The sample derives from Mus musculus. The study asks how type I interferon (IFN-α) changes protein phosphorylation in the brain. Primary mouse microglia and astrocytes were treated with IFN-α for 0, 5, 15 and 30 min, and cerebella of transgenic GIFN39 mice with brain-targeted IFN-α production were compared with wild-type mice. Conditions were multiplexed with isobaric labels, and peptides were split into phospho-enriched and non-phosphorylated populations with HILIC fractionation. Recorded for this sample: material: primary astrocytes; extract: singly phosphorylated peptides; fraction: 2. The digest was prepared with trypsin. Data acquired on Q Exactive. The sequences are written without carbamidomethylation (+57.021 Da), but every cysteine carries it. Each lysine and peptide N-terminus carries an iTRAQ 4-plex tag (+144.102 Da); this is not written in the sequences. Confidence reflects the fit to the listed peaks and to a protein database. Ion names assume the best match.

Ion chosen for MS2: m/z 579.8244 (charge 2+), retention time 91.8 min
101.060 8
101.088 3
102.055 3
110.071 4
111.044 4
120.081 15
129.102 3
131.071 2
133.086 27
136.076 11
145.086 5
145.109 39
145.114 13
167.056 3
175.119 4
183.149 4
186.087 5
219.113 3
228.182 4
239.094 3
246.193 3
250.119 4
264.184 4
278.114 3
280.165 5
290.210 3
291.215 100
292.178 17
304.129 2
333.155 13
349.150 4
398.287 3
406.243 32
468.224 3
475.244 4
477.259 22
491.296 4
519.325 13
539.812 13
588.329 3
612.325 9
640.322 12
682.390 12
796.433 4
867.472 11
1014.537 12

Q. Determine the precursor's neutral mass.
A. 1157.634 Da, i.e. (m/z − 1.00728) × 2.

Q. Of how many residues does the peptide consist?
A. A total of 7 residues.

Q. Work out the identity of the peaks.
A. 291.215: y1 | 406.243: y2 | 519.325: y3 | 682.390: y4 | 796.433: y5 | 867.472: y6 | 292.178: b1 | 477.259: b3 | 640.322: b4 | 264.184: a1 | 612.325: a4 | 186.087: internal AN | 250.119: internal NY-CO | 278.114: internal NY | 349.150: internal ANY | 120.081: Imm-F | 136.076: Imm-Y | 145.109: cleaved tag

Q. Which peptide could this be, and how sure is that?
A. FANYIDK (confident)

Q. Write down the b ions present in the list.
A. b1, b3 and b4.

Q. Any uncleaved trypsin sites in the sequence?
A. Zero missed sites.

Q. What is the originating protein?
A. Vimentin (Vim, P20152), residues 114 to 120.

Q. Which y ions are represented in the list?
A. y1, y2, y3, y4, y5 and y6.